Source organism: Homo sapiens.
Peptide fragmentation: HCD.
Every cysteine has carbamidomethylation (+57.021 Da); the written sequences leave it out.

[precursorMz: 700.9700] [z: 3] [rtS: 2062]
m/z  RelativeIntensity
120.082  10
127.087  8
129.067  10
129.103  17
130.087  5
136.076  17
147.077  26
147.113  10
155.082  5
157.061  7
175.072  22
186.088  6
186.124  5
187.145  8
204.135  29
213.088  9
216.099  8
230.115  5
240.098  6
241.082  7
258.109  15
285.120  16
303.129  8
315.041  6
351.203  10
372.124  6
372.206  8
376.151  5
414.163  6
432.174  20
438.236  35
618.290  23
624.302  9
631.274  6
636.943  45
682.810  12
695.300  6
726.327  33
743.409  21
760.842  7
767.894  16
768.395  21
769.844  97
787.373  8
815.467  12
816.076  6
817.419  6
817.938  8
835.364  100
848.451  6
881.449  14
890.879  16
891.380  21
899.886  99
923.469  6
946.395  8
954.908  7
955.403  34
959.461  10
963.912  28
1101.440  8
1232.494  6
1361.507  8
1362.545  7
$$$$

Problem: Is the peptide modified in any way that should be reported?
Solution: No, there is none to report.

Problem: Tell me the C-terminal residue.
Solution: Residue: lysine (K).

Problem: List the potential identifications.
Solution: SSQEMSSEYREYADSFGK 99%

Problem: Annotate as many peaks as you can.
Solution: 147.113 [y1], 204.135 [y2], 351.203 [y3], 438.236 [y4], 624.302 [y6], 618.290 [y10++], 682.810 [y11++], 726.327 [y12++], 769.844 [y13++], 835.364 [y14++], 899.886 [y15++], 963.912 [y16++], 175.072 [b2], 303.129 [b3], 432.174 [b4], 129.103 [y1-H2O], 130.087 [y1-NH3], 186.124 [y2-H2O], 760.842 [y13-H2O++], 890.879 [y15-H2O++], 891.380 [y15-NH3++], 954.908 [y16-H2O++], 955.403 [y16-NH3++], 157.061 [b2-H2O], 285.120 [b3-H2O], 414.163 [b4-H2O], 147.077 [a2], 216.099 [SQ internal], 230.115 [QE-CO internal], 240.098 [QE-H2O internal], 258.109 [QE internal], 120.082 [imm F], 136.076 [imm Y]

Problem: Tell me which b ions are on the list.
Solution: b2, b3 and b4.

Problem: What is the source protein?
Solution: Ethanolamine-phosphate cytidylyltransferase (PCYT2, Q99447), residues 162 to 179.

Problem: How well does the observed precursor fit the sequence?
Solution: The theoretical value, m/z 700.9653, yields a relative error of +6.6 ppm.